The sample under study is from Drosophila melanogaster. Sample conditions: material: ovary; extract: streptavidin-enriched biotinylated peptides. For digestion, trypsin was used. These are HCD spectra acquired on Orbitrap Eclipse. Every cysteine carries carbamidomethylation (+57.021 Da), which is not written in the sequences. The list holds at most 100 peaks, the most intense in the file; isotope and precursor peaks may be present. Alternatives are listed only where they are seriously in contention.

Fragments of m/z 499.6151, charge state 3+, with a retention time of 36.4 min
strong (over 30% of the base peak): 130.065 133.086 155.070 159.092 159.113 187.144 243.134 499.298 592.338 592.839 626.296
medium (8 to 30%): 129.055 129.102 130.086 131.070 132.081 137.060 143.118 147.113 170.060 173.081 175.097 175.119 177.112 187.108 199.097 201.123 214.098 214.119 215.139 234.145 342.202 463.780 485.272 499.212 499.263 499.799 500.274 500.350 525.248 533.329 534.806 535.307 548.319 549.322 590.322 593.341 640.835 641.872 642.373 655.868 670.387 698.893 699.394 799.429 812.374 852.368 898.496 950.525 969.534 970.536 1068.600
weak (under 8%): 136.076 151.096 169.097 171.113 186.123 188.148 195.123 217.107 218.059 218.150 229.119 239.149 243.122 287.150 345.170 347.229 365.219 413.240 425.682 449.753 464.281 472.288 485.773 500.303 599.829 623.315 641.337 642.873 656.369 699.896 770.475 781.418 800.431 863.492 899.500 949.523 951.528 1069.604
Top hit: SVLEVAVEHSVLSK (99%)
Mods: none; Chemical formula: C66H113N17O22; Calculated mass: 1495.8246 Da; Matched intensity: 31%; Bond coverage: 10 of 13; Observed mass: 1495.823 Da; Order taken from the database: S1-V2, L3-E4, S10-V11
Explained peaks: y1 = 147.113; y2 = 234.145; y3 = 347.229; y5 = 533.329; y6 = 670.387; y7 = 799.429; y8 = 898.496; y8(2+) = 449.753; y9 = 969.534; y9(2+) = 485.272; y10 = 1068.600; y10(2+) = 534.806; y12(2+) = 655.868; b2 = 187.108; y1-H2O = 129.102; y1-NH3 = 130.086; y4-NH3(2+) = 215.139; y7-H2O = 781.418; y11-H2O(2+) = 590.322; b2-H2O = 169.097; a2 = 159.113; VLE internal = 342.202; LEVA internal = 413.240; y9(2+)+i = 485.773; y10(2+)+i = 535.307; y12(2+)+i = 656.369; y7+i = 800.431; y8+i = 899.500; y9+i = 970.536; y10+i = 1069.604